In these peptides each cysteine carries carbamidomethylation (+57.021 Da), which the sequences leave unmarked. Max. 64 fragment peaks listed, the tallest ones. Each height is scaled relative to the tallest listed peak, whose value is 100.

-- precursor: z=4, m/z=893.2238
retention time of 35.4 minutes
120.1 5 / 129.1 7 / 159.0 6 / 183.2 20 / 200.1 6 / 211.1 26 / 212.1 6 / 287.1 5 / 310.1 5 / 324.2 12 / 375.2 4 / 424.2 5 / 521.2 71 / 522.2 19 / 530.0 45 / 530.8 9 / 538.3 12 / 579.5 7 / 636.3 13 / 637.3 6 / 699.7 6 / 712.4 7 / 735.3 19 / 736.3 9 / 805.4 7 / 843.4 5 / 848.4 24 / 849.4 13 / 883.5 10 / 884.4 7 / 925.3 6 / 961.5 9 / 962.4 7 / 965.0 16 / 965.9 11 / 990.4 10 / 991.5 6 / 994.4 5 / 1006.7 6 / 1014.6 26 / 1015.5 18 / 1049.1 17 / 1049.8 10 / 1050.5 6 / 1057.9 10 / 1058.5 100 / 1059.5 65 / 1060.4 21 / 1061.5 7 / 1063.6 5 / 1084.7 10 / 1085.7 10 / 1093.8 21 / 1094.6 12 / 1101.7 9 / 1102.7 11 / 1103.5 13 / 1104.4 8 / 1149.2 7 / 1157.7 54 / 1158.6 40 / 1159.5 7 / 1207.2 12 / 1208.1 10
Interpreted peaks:
310.1,y2
424.2,y3
521.2,y4
636.3,y5
735.3,y6
848.4,y7
961.5,y8
1058.5,y9
530.0,y9++
579.5,y10++
712.4,b6
843.4,b7
990.4,b8
1103.5,b9
883.5,b15++
965.0,b16++
1014.6,b17++
1057.9,b18++
1093.8,b19++
1207.2,b21++
129.1,y1-H2O
1049.1,b18-H2O++
1084.7,b19-H2O++
1157.7,y10 or b20++
120.1,F immonium
522.2,y4 iso1
637.3,y5 iso1
736.3,y6 iso1
849.4,y7 iso1
991.5,b8 iso1
1059.5,y9 iso1
1104.4,b9 iso1
ID: LKENNIMFLPDIAHEYVSAQVVPLIVDPNYK
Chance of being right: 99%
Modifications: none
Monoisotopic mass: 3568.8640 Da
Protein: GM06687p (Lint-1, Q95S76)
Taxon: Drosophila melanogaster
Measured neutral mass: 3568.866 Da
Stretches of unproven order: L1-I6, P10-E15, Q20-V21, Y30-K31

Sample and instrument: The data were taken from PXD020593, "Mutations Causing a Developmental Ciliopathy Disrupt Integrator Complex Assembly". Species listed for the study: Drosophila melanogaster and Homo sapiens. Experimental condition: strain: S2. enzyme=trypsin. Acquisition instrument: Orbitrap Fusion. Fragment m/z values are accurate only to about 0.5.